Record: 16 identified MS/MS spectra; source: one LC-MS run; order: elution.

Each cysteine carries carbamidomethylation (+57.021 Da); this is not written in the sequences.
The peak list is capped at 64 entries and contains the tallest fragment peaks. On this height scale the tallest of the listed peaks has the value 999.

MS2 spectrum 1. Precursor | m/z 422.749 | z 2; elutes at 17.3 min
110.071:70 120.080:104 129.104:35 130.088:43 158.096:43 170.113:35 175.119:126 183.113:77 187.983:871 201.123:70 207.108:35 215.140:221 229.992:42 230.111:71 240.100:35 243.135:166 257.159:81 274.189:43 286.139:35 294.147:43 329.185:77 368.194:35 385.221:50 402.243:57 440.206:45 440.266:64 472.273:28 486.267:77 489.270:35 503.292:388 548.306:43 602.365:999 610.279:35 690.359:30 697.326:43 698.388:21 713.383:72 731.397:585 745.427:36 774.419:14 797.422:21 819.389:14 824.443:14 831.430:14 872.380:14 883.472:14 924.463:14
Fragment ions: 175.119 -> y1; 183.113 -> internal VT-H2O; 201.123 -> internal VT; 215.140 -> a2; 230.111 -> internal TQ; 243.135 -> b2; 257.159 -> y2-NH3; 274.189 -> y2; 385.221 -> y3-NH3; 402.243 -> y3; 486.267 -> y4-NH3; 503.292 -> y4; 602.365 -> y5; 713.383 -> y6-H2O; 731.397 -> y6
Putative peptide: IEVTQVR
Probability correct: 99%
Could also be: n/a
Cleavages seen: 6 of 6

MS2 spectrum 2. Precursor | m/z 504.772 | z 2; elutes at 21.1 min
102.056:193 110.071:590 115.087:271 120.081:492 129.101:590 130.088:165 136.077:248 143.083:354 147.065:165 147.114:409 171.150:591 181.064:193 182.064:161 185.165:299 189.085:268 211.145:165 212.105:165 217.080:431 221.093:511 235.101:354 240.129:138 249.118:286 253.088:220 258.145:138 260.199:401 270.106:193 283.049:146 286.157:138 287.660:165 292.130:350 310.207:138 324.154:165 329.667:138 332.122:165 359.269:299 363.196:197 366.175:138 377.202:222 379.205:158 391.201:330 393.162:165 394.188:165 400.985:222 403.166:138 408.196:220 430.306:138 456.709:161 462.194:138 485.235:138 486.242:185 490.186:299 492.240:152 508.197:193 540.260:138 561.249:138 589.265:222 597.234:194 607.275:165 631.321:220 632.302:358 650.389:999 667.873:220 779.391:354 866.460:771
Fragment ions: 102.056 -> imm. E; 115.087 -> a2; 130.088 -> y1-NH3; 136.077 -> imm. Y; 143.083 -> b2; 147.114 -> y1; 212.105 -> b3-H2O; 260.199 -> y2; 292.130 -> internal GYA; 359.269 -> y3; 391.201 -> internal GYAV; 430.306 -> y4; 650.389 -> y6; 866.460 -> y8
Putative peptide: AASEGYAVLK
Probability correct: 99%
Could also be: n/a
Cleavages seen: 6 of 9

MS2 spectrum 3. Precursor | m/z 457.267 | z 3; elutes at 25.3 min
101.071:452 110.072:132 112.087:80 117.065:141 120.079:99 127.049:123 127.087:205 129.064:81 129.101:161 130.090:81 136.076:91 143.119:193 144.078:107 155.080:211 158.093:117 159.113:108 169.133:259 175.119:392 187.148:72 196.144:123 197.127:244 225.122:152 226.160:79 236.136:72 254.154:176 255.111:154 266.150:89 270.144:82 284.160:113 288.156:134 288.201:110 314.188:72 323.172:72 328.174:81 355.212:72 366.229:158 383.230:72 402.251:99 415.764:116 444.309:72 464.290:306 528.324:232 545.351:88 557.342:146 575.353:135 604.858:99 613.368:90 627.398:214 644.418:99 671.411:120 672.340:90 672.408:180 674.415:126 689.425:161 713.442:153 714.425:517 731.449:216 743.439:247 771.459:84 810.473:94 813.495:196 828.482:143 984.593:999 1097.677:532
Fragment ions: 101.071 -> imm. Q; 112.087 -> imm. R-NH3; 117.065 -> a2; 127.049 -> b2-H2O; 127.087 -> internal GP-CO; 155.080 -> internal GP; 158.093 -> y1-NH3; 169.133 -> internal PV-CO; 175.119 -> y1; 197.127 -> internal PV; 255.111 -> b3-H2O; 266.150 -> internal PVS-H2O; 270.144 -> internal SVT-H2O; 284.160 -> internal PVS; 288.156 -> internal SVT; 366.229 -> y6(2+); 383.230 -> internal PVSV; 415.764 -> y7(2+); 464.290 -> y8(2+); 528.324 -> y4-NH3; 545.351 -> y4; 604.858 -> y11-NH3(2+); 613.368 -> y11(2+); 627.398 -> y5-NH3; 644.418 -> y5; 713.442 -> y6-H2O; 714.425 -> y6-NH3; 731.449 -> y6; 813.495 -> y7-NH3; 984.593 -> y9; 1097.677 -> y10
Putative peptide: GSQLGPVSVTIRR
Probability correct: 99%
Could also be: n/a
Cleavages seen: 9 of 12

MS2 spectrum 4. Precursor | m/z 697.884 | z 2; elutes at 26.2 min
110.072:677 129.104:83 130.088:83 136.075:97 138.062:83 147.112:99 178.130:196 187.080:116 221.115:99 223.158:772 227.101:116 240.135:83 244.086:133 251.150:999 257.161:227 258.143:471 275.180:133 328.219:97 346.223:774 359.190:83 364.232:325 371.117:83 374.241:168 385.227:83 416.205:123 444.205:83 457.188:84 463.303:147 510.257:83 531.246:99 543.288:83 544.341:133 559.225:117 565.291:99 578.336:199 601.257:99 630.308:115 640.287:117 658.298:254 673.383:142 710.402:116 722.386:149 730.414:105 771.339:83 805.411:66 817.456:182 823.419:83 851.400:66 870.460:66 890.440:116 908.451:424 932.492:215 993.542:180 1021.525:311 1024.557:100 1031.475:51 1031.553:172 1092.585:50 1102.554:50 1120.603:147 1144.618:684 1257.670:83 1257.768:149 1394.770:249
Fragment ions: 110.072 -> imm. H; 129.104 -> y1-H2O; 130.088 -> y1-NH3; 147.112 -> y1; 223.158 -> a2; 251.150 -> b2; 257.161 -> y2-H2O; 258.143 -> y2-NH3; 346.223 -> b3-H2O; 364.232 -> b3; 374.241 -> y3; 463.303 -> b4; 544.341 -> y5; 578.336 -> b5; 673.383 -> y6; 722.386 -> b7; 730.414 -> y7; 817.456 -> y8; 890.440 -> b9-H2O; 908.451 -> b9; 993.542 -> a10; 1021.525 -> b10; 1031.553 -> y10; 1120.603 -> b11; 1144.618 -> y11; 1394.770 -> prec
Putative peptide: HLLVDSGEGLVQK
Probability correct: 99%
Could also be: n/a
Cleavages seen: 11 of 12

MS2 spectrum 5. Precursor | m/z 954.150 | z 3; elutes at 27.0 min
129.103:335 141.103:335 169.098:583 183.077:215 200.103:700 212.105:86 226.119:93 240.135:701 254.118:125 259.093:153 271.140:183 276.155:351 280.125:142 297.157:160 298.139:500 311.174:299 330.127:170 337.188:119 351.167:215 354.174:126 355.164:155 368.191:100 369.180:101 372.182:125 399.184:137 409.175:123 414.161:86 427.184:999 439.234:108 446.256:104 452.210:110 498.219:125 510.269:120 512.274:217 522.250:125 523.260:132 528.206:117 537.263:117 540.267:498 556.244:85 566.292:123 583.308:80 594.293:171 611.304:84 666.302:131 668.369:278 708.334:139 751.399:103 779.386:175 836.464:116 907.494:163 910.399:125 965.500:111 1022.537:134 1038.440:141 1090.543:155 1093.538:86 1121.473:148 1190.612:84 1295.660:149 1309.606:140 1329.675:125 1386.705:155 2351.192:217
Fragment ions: 183.077 -> b2-NH3; 200.103 -> b2; 226.119 -> internal GPA; 240.135 -> internal APA; 254.118 -> b3-NH3; 271.140 -> b3; 276.155 -> y2; 297.157 -> internal QAP; 298.139 -> internal PAE; 311.174 -> internal APAA; 337.188 -> internal PAAP; 351.167 -> b4-NH3; 355.164 -> internal PAEG; 368.191 -> b4; 369.180 -> internal APAE; 427.184 -> internal PAEE; 439.234 -> b5; 446.256 -> y4; 510.269 -> b6; 537.263 -> y10-NH3(2+); 540.267 -> internal PAEEL; 668.369 -> internal PAEELK; 1090.543 -> y10; 1295.660 -> y26(2+); 1329.675 -> y13; 1386.705 -> y14; 2351.192 -> y23
Putative peptide: AQAPAAPAEELKPAEGPAANSDQTVAVKE
Probability correct: 90%
Could also be: n/a
Cleavages seen: 10 of 28

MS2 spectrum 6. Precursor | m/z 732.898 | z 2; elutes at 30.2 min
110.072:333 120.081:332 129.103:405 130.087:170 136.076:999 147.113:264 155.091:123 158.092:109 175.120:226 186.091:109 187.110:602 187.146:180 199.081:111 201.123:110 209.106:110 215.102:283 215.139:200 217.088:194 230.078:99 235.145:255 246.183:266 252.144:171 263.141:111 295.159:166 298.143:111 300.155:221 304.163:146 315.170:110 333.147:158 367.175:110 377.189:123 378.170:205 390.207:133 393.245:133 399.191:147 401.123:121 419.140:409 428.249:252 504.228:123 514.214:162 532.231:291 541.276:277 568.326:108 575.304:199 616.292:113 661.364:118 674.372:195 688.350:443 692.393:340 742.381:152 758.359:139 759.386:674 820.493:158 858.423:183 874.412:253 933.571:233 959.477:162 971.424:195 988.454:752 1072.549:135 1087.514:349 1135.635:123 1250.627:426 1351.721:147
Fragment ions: 120.081 -> imm. F; 129.103 -> y1-H2O; 130.087 -> y1-NH3; 147.113 -> y1; 187.146 -> a2; 215.139 -> b2; 246.183 -> y2; 300.155 -> internal GEL; 393.245 -> y3; 399.191 -> b4-H2O; 419.140 -> internal TDSD; 428.249 -> internal IKGE; 504.228 -> a5; 514.214 -> b5-H2O; 532.231 -> b5; 568.326 -> y10(2+); 692.393 -> y6; 820.493 -> y7; 933.571 -> y8; 959.477 -> b9; 1072.549 -> b10; 1135.635 -> y10; 1351.721 -> y12
Putative peptide: ITDSDIKGELFVK
Probability correct: 99%
Could also be: n/a
Cleavages seen: 10 of 12

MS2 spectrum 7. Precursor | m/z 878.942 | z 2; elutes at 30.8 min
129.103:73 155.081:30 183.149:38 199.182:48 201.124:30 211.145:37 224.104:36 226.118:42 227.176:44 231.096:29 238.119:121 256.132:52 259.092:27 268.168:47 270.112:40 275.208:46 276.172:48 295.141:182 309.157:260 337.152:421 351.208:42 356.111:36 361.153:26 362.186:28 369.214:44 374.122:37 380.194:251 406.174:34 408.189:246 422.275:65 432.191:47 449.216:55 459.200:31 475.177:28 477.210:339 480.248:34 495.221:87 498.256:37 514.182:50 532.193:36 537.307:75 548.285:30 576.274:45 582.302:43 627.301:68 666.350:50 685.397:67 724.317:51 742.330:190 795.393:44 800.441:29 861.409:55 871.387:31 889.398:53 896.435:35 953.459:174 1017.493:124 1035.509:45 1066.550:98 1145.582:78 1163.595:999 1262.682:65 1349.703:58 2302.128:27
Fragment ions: 129.103 -> y1-H2O; 155.081 -> a2; 183.149 -> internal PL-CO; 211.145 -> internal PL; 226.118 -> internal AGP; 231.096 -> internal TE; 238.119 -> internal PAS-H2O; 256.132 -> internal PAS; 259.092 -> internal EE; 268.168 -> internal PLG; 275.208 -> y2; 276.172 -> internal FK; 309.157 -> a4; 337.152 -> b4; 356.111 -> internal EED-H2O; 369.214 -> internal PLGT; 374.122 -> internal EED; 380.194 -> a5; 408.189 -> b5; 422.275 -> y3; 477.210 -> b6-H2O; 495.221 -> b6; 498.256 -> internal PLGTE; 537.307 -> y4; 576.274 -> b7-H2O; 582.302 -> y10(2+); 627.301 -> internal PLGTEE; 666.350 -> y5; 795.393 -> y6; 896.435 -> y7; 953.459 -> y8; 1066.550 -> y9; 1145.582 -> y10-H2O; 1163.595 -> y10; 1262.682 -> y11; 1349.703 -> y12
Putative peptide: (pyro)-QAGPASVPLGTEEDFKK
Probability correct: 99%
Could also be: n/a
Cleavages seen: 12 of 16

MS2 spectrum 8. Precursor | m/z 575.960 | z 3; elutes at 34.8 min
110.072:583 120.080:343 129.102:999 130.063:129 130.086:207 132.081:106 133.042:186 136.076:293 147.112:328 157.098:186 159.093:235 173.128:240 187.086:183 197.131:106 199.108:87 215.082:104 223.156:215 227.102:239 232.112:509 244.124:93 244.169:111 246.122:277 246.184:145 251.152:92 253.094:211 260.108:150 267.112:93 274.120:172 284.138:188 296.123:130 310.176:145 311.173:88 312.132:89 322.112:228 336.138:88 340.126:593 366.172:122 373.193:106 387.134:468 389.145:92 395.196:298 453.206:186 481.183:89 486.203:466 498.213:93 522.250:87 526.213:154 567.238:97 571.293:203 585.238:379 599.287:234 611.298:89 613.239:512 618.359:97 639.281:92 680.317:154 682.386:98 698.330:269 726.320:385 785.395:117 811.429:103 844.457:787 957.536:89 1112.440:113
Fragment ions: 110.072 -> imm. H; 129.102 -> a2; 130.086 -> y1-NH3; 133.042 -> imm. C(cam); 147.112 -> y1; 157.098 -> b2; 159.093 -> imm. W; 244.124 -> b3; 246.184 -> y2; 322.112 -> internal SDH-H2O; 340.126 -> internal SDH; 387.134 -> internal PEC; 389.145 -> internal WSD; 453.206 -> internal SDHI; 486.203 -> internal PECV; 599.287 -> internal PECVI; 618.359 -> y5; 785.395 -> y13(2+); 844.457 -> y7; 957.536 -> y8
Putative peptide: GVSWSDHIPECVIVK
Probability correct: 99%
Could also be: n/a
Cleavages seen: 7 of 14

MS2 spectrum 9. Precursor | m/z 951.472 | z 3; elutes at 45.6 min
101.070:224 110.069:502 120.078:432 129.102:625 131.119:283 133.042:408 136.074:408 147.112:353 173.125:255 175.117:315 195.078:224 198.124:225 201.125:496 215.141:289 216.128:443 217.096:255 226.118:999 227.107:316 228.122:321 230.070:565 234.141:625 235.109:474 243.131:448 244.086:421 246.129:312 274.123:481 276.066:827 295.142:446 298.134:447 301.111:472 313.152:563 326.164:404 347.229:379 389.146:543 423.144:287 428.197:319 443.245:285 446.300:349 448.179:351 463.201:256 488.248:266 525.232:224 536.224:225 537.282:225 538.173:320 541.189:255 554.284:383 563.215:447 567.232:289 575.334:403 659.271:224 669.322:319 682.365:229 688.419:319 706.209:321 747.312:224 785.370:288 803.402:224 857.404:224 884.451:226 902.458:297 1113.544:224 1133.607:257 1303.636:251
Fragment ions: 101.070 -> imm. Q; 120.078 -> imm. F; 129.102 -> y1-H2O; 133.042 -> imm. C(cam); 147.112 -> y1; 215.141 -> y4-NH3(2+); 234.141 -> y2; 246.129 -> a2; 274.123 -> b2; 301.111 -> internal DNA; 347.229 -> y3; 389.146 -> b3; 443.245 -> internal SILE; 446.300 -> y4; 448.179 -> internal FDNA; 536.224 -> b4; 575.334 -> y5; 688.419 -> y6
Putative peptide: ICDFDNASKPQSIQDSTGSILEVLSK
Probability correct: 90%
Could also be: n/a
Cleavages seen: 9 of 25

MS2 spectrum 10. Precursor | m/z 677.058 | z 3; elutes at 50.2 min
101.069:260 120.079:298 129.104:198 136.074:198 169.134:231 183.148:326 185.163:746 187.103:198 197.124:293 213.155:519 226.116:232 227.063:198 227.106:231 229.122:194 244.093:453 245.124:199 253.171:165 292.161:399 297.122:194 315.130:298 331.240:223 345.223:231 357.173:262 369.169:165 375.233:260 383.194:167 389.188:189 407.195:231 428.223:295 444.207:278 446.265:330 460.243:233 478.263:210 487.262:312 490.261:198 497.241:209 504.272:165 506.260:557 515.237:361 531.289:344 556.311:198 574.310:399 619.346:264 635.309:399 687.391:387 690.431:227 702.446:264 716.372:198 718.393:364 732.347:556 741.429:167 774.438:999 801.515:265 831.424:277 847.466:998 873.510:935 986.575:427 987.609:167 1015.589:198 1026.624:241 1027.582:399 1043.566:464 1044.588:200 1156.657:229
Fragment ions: 129.104 -> y1-H2O; 136.074 -> imm. Y; 185.163 -> a2; 315.130 -> internal QDA; 331.240 -> y3; 407.195 -> internal YKD; 444.207 -> internal SIQD; 446.265 -> y4; 506.260 -> internal VYKD; 556.311 -> y5-H2O; 574.310 -> y5; 619.346 -> b5; 687.391 -> y6; 774.438 -> y7; 847.466 -> b7; 873.510 -> y8; 986.575 -> y9; 1015.589 -> a9; 1043.566 -> b9; 1156.657 -> b10
Putative peptide: IVYKDVEPVIVSIQDAIK
Probability correct: 99%
Could also be: n/a
Cleavages seen: 9 of 17

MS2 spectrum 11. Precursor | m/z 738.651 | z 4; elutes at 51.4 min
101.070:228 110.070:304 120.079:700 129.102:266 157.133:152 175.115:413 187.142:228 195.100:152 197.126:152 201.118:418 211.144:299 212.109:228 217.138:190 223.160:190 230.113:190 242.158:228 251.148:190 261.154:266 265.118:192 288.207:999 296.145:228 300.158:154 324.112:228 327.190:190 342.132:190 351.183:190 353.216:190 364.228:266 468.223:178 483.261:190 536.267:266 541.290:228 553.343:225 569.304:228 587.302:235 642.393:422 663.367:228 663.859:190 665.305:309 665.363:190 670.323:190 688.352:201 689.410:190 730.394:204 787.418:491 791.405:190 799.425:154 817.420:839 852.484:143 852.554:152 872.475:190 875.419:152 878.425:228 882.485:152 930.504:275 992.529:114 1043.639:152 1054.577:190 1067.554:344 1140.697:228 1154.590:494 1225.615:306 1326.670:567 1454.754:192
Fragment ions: 101.070 -> imm. Q; 110.070 -> imm. H; 288.207 -> y2; 300.158 -> internal ADL; 569.304 -> b5-H2O; 587.302 -> b5; 688.352 -> b6; 730.394 -> y6; 787.418 -> b7; 817.420 -> y7; 882.485 -> b8-H2O; 930.504 -> y8; 1054.577 -> b10-H2O; 1067.554 -> y9; 1154.590 -> y10; 1225.615 -> y11; 1326.670 -> y12; 1454.754 -> y13
Putative peptide: LSKEETVLATIQALQTASHLSQQADLR
Probability correct: 90%
Could also be: n/a
Cleavages seen: 12 of 26

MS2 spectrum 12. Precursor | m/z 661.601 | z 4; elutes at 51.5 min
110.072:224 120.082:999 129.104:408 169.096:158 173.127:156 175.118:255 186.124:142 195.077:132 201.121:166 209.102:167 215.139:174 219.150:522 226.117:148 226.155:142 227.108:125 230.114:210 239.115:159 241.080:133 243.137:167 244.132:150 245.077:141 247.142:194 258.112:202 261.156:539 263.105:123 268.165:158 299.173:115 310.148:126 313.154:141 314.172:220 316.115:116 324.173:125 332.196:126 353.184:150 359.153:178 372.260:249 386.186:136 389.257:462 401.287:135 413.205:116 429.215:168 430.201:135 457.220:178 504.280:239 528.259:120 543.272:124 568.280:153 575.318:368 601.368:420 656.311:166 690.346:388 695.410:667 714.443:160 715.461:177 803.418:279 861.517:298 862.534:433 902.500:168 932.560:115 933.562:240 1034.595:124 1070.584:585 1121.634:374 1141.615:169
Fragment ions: 110.072 -> imm. H; 120.082 -> imm. F; 129.104 -> y1-H2O; 186.124 -> y2-H2O; 219.150 -> a2; 244.132 -> y3-NH3; 247.142 -> b2; 261.156 -> y3; 268.165 -> internal PAV; 299.173 -> internal VQA; 386.186 -> internal FTH; 389.257 -> y4; 457.220 -> internal AFTH; 504.280 -> y5; 575.318 -> y6; 690.346 -> y7; 803.418 -> y8; 902.500 -> y9; 1070.584 -> y11; 1141.615 -> y12
Putative peptide: VFTTQELVQAFTHAPAVLDADKGGK
Probability correct: 90%
Could also be: n/a
Cleavages seen: 10 of 24

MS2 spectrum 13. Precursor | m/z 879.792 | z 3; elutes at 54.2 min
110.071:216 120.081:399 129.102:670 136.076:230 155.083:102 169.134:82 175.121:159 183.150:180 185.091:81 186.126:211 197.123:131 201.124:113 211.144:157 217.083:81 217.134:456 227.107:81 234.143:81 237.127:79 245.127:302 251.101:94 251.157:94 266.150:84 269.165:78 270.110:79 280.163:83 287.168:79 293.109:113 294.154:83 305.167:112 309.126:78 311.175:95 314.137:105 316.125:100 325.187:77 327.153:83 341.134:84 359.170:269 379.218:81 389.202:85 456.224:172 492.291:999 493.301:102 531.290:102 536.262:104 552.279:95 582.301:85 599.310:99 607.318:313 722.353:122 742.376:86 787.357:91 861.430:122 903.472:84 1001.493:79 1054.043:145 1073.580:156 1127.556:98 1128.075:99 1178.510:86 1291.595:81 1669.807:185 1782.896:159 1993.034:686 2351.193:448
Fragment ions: 120.081 -> imm. F; 136.076 -> imm. Y; 175.121 -> y1; 183.150 -> internal PL-CO; 211.144 -> internal PL; 217.134 -> internal PF-CO; 245.127 -> internal PF; 266.150 -> b5(2+); 269.165 -> b3-H2O; 287.168 -> b3; 325.187 -> internal NPL; 359.170 -> internal PFN; 456.224 -> internal PFNP; 492.291 -> y4; 531.290 -> b5; 607.318 -> y5; 722.353 -> y6; 742.376 -> b7; 861.430 -> y7-NH3; 1054.043 -> y18(2+); 1073.580 -> y9-NH3; 1669.807 -> y14; 1782.896 -> y15; 1993.034 -> y17; 2351.193 -> y20
Putative peptide: TGKPFNPLLGETYELVRDDLGFR
Probability correct: 90%
Could also be: n/a
Cleavages seen: 10 of 22

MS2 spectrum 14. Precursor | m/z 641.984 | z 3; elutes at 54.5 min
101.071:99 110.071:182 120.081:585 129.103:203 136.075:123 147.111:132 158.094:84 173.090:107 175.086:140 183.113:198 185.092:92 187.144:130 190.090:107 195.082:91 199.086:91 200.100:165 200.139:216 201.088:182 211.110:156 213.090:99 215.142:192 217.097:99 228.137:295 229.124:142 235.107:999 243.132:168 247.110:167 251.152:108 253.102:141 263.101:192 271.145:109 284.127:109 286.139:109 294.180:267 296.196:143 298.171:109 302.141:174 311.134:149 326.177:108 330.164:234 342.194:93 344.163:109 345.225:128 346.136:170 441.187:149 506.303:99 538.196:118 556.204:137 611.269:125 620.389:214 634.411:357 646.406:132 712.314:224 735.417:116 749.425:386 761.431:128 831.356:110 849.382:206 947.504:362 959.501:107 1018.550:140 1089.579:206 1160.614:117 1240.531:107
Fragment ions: 110.071 -> imm. H; 120.081 -> imm. F; 129.103 -> y1-H2O; 136.075 -> imm. Y; 147.111 -> y1; 200.139 -> a2; 211.110 -> b2-NH3; 228.137 -> b2; 294.180 -> y2; 330.164 -> internal TID; 611.269 -> y5; 712.314 -> y6; 831.356 -> y7-H2O; 849.382 -> y7; 1240.531 -> y10
Putative peptide: LNLETIDYLHTSDDFK
Probability correct: 90%
Could also be: n/a
Cleavages seen: 7 of 15

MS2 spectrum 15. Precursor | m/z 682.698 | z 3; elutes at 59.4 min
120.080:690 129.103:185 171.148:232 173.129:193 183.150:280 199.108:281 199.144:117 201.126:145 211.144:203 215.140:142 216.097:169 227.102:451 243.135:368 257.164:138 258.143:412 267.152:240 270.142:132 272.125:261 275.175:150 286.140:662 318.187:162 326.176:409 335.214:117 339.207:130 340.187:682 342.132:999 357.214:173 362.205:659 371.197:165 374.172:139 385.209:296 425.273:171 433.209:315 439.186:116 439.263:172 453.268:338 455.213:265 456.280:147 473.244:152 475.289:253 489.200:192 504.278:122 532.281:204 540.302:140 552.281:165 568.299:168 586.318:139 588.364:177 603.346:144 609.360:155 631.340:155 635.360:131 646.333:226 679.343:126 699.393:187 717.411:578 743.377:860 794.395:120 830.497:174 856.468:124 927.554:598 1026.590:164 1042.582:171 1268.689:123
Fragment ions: 120.080 -> imm. F; 129.103 -> y1-H2O; 171.148 -> a2; 199.144 -> b2; 257.164 -> y2-H2O; 258.143 -> y2-NH3; 272.125 -> internal VDG; 275.175 -> y2; 286.140 -> internal DGL; 340.187 -> internal PIE; 342.132 -> internal PED; 362.205 -> y3; 371.197 -> b4; 374.172 -> internal FPE; 385.209 -> internal VDGL; 433.209 -> internal DGLF; 439.186 -> internal PEDP; 455.213 -> internal EDPI; 475.289 -> y4; 489.200 -> internal FPED; 586.318 -> y10(2+); 588.364 -> y5; 631.340 -> b6; 699.393 -> y6-H2O; 717.411 -> y6; 830.497 -> y7; 927.554 -> y8; 1042.582 -> y9; 1268.689 -> y11
Putative peptide: VVDGLFFPEDPIELLSQK
Probability correct: 99%
Could also be: n/a
Cleavages seen: 13 of 17

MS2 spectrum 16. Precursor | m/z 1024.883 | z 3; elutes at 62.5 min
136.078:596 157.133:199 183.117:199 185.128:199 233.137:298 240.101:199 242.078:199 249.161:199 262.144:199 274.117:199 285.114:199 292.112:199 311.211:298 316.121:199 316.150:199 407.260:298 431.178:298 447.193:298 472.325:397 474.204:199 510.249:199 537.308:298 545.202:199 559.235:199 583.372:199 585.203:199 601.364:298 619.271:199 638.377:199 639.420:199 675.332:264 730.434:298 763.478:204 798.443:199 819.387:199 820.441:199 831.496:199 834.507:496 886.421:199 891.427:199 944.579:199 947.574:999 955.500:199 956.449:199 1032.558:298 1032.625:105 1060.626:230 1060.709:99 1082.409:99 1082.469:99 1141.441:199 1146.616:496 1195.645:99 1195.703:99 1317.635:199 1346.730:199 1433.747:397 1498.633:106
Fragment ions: 136.078 -> imm. Y; 157.133 -> a2; 185.128 -> b2; 316.150 -> internal SLD; 431.178 -> internal TEEA; 472.325 -> y4; 601.364 -> y5; 638.377 -> b6; 820.441 -> b15(2+); 834.507 -> b8; 947.574 -> b9; 955.500 -> b18-NH3(2+); 1146.616 -> y10; 1346.730 -> y12; 1433.747 -> y13
Putative peptide: AILKDPPVILYDEATSSLDSITEEAILR
Probability correct: 90%
Could also be: n/a
Cleavages seen: 9 of 27

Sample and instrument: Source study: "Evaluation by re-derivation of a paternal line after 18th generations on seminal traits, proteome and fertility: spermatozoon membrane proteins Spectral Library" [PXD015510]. The sample was sourced from Oryctolagus cuniculus cuniculus. Conditions of this sample: strain: paternal line R; material: spermatozoa. Digestion of the proteins employed trypsin. Instrument | TripleTOF 5600.